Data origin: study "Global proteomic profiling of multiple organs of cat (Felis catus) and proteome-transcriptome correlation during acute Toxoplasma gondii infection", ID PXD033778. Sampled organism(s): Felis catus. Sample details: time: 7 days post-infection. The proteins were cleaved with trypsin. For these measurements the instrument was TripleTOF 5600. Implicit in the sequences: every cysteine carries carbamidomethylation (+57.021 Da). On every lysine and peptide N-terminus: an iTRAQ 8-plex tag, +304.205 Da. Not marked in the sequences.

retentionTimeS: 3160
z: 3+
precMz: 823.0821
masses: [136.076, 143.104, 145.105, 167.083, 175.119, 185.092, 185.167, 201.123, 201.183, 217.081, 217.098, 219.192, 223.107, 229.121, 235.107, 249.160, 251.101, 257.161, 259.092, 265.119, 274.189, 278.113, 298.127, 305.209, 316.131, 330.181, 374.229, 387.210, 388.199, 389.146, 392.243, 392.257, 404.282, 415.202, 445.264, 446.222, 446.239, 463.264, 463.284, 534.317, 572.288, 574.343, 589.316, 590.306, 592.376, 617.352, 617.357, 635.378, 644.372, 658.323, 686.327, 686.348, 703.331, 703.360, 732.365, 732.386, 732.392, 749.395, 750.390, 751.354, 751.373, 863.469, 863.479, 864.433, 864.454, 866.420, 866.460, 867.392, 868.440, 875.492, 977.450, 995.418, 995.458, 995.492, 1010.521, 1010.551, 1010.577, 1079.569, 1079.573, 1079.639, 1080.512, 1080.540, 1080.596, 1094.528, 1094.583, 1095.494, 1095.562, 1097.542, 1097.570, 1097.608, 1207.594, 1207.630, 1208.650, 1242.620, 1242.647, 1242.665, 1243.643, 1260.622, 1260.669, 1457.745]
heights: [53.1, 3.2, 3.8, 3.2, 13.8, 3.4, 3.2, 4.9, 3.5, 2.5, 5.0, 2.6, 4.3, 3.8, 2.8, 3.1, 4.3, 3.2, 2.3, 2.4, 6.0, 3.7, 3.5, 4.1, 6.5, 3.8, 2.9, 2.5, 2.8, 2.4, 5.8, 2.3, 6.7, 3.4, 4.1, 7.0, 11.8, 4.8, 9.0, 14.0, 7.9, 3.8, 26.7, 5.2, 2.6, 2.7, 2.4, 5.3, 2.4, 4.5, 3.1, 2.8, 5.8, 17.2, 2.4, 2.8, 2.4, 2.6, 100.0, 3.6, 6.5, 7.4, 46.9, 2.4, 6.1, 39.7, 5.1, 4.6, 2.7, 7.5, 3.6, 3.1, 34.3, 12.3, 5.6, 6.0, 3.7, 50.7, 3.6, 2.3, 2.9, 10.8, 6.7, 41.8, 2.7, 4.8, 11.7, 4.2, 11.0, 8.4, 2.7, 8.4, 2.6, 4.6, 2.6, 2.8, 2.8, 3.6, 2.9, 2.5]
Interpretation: SAATDIFSYLVEYNPSMVR
ID confidence: very strong
Calculated monoisotopic mass: 2466.2408 Da; Matched intensity: 68%; Backbone bonds with an ion: 16 of 18; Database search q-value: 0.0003; Protein match: SMEK homolog 1 (PPP4R3A, A0ABI7XCF6); Protein's organism: Felis catus
Marked peaks: 136.076 is Imm-Y; 167.083 is internal PS-H2O; 175.119 is y1; 185.092 is internal PS; 217.081 is internal TD; 217.098 is internal FS-H2O; 223.107 is internal SY-CO; 235.107 is internal FS; 251.101 is internal SY; 257.161 is y2-NH3; 274.189 is y2; 278.113 is internal YN; 316.131 is internal PSM; 388.199 is y3-NH3; 392.243 is b1; 415.202 is internal PSMV; 445.264 is b2-H2O; 463.284 is b2; 534.317 is b3; 572.288 is y5-NH3; 589.316 is y5; 617.357 is b4-H2O; 635.378 is b4; 686.327 is y6-NH3; 703.360 is y6; 732.386 is b5-H2O; 750.390 is b5; 863.479 is b6; 866.420 is y7; 977.450 is y8-H2O; 995.458 is y8; 1010.551 is b7; 1079.569 is b8-H2O; 1094.528 is y9; 1097.570 is b8; 1207.630 is y10; 1242.620 is b9-H2O; 1260.622 is b9